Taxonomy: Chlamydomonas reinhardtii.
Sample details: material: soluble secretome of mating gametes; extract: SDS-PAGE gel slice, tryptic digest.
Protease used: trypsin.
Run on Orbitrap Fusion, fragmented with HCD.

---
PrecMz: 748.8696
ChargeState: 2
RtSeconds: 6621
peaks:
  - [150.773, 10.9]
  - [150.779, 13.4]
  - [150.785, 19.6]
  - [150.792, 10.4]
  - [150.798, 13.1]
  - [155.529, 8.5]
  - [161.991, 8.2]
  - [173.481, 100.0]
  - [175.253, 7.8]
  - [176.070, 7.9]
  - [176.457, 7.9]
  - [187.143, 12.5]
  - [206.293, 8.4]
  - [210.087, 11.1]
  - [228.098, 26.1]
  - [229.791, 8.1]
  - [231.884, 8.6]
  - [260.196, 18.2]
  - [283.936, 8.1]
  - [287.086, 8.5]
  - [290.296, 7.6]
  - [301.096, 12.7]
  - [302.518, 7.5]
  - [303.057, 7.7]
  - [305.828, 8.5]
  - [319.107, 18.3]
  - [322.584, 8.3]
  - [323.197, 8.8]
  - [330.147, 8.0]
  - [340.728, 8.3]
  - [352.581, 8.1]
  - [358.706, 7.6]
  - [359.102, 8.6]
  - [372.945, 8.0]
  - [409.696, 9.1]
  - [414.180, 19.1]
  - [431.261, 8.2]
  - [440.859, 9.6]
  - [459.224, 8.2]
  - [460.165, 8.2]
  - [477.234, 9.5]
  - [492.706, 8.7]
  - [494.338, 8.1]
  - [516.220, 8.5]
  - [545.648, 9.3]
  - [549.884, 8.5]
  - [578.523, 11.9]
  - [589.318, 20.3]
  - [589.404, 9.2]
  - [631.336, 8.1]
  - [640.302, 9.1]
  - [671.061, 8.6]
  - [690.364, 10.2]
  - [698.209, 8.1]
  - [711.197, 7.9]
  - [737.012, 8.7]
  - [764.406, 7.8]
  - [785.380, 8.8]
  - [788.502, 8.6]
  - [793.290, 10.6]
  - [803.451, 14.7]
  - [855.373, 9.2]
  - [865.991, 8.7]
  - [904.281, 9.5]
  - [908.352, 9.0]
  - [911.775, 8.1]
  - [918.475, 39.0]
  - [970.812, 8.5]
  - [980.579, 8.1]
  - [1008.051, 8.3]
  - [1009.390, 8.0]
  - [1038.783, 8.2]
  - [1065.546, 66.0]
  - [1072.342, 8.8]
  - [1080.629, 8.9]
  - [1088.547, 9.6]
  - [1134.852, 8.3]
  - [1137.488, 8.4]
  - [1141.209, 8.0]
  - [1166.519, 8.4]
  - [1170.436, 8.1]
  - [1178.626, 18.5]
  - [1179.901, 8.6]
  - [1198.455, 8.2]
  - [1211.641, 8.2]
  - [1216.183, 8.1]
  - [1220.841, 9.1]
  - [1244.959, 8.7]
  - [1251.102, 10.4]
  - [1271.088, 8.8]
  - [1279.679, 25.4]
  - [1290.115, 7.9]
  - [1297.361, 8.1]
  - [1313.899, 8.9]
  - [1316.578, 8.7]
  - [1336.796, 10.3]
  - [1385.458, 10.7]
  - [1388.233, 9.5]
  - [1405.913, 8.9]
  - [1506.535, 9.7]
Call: GC(+57.02)TLFDLTVDDLK
Probability: 0.99
Molecular formula: C65H105N15O23S; Theoretical neutral mass: 1495.7228 Da; Precursor mass error: +1.2 ppm; Intensity explained: 24%; Cleavages seen: 8 of 12; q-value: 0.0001; Measured neutral mass: 1495.725 Da; Order taken from the database: G1-C2, V9-D11, L12-K13
Explained peaks: 260.196 y2 | 301.096 b3-H2O | 319.107 b3 | 414.180 b4-H2O | 477.234 TLFD internal | 589.318 y5 | 631.336 y11-H2O++ | 690.364 y6 | 803.451 y7 | 918.475 y8 | 1065.546 y9 | 1178.626 y10 | 1279.679 y11